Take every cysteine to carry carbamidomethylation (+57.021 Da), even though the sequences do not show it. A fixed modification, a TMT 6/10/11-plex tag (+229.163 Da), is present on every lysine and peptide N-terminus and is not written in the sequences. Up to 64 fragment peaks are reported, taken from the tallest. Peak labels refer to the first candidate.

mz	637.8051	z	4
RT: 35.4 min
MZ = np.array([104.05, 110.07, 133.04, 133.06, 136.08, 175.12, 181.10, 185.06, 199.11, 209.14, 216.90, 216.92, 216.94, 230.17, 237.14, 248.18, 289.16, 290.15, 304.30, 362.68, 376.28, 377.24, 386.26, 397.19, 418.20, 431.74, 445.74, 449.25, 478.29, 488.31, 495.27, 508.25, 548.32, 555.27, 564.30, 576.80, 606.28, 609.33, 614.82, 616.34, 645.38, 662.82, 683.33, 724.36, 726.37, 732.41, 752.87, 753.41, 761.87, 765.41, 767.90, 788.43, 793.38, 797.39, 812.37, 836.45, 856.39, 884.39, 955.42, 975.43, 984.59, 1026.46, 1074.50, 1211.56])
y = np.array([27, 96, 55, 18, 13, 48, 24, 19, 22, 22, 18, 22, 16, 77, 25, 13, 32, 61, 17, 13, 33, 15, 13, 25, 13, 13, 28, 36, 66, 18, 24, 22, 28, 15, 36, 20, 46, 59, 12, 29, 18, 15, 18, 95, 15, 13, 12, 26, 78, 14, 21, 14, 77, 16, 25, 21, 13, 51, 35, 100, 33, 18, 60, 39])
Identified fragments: [(975.43, "y7"), (110.07, "imm H"), (724.36, "b4"), (761.87, "y12(2+)"), (230.17, "tag ion"), (478.29, "b2"), (1074.50, "y8"), (609.33, "b3"), (133.04, "imm C(cam)"), (884.39, "b5"), (175.12, "y1"), (606.28, "y9(2+)"), (1211.56, "y9"), (449.25, "PTIH internal"), (955.42, "b6"), (289.16, "y2"), (548.32, "PTIHV internal"), (104.05, "imm M"), (812.37, "y6"), (237.14, "HV internal"), (181.10, "PT-H2O internal"), (209.14, "HV-CO internal"), (199.11, "PT internal"), (508.25, "y12(3+)"), (683.33, "y5"), (1026.46, "b7"), (797.39, "y13(2+)"), (377.24, "b1"), (555.27, "y4"), (662.82, "y10(2+)"), (418.20, "y3"), (856.39, "a5"), (136.08, "imm Y"), (752.87, "y12-H2O(2+)")]
Putative IDs:
  FTMDCAAPTIHVYEQHENR - 99%
PTMs: only the fixed ones | Calculated mass: 2547.1838 Da | Error: +3.0 ppm | Matched intensity: 65% | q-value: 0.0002 | Observed mass: 2547.191 Da

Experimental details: Sample source (organism): Rattus norvegicus. The sample: material: adenohypophysis; multiplexed conditions: negative control and GnRH (gonadorelin) treated. Proteins were cut into peptides with trypsin. Mass spectrometer Q Exactive HF, fragmentation HCD.